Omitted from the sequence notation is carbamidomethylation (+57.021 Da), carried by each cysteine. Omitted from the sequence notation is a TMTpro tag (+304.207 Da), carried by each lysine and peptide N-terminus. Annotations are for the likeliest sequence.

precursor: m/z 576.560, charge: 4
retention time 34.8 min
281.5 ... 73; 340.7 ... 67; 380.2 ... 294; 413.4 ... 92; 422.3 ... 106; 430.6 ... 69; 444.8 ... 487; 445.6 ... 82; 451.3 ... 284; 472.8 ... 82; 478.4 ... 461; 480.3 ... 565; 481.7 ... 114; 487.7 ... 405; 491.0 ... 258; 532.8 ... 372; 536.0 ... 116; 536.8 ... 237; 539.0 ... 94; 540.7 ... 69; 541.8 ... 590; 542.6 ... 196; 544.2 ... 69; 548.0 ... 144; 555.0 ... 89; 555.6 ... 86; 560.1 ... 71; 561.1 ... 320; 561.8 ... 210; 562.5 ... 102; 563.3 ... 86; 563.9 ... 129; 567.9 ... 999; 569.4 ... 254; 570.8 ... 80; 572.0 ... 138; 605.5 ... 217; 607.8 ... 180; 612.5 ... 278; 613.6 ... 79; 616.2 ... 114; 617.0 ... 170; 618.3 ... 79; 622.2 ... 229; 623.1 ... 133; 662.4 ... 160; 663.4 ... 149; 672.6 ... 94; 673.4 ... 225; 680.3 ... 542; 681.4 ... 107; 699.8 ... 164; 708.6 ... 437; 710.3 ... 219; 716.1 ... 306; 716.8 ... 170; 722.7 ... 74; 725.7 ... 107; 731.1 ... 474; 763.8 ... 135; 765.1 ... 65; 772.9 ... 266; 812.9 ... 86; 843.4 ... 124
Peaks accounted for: {"y3^2": 340.7, "b4^2": 380.2, "y4^2": 422.3, "b5^2": 444.8, "y1": 451.3, "b6^2": 480.3, "b10^3": 487.7, "b7^2": 536.8, "y2-H2O or y11^3": 561.1, "b8^2": 605.5, "y7^2": 616.2, "b13^3": 618.3, "b3": 622.2, "b9^2 or y3-H2O": 662.4, "y3": 680.3, "y3 13C": 681.4, "y9^2": 708.6, "b10^2": 731.1, "y10^2": 772.9, "y4": 843.4}
ID: SVMHEALHNHYTQK
Certainty: 0.99
Alternative assignments: none in contention
Modified residues: only the fixed ones
Elemental formula: C89[13C]14H161N25[15N]4O28S
Calculated monoisotopic mass: 2302.2138 Da
Explained intensity: 42%
Backbone bonds with an ion: 9 of 13
Neutral mass: 2302.211 Da
Termini: one end was not made by the enzyme
Residues whose order the peaks leave open: S1-M3, N9-H10, T12-Q13

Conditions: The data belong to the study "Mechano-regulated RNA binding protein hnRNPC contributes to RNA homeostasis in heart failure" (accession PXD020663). The sample derives from Homo sapiens. Enzyme used for proteolysis: trypsin. The measurements used Orbitrap Fusion Lumos as the mass spectrometer and CID for fragmentation. Fragments were measured at unit resolution, so match them within 0.5 m/z.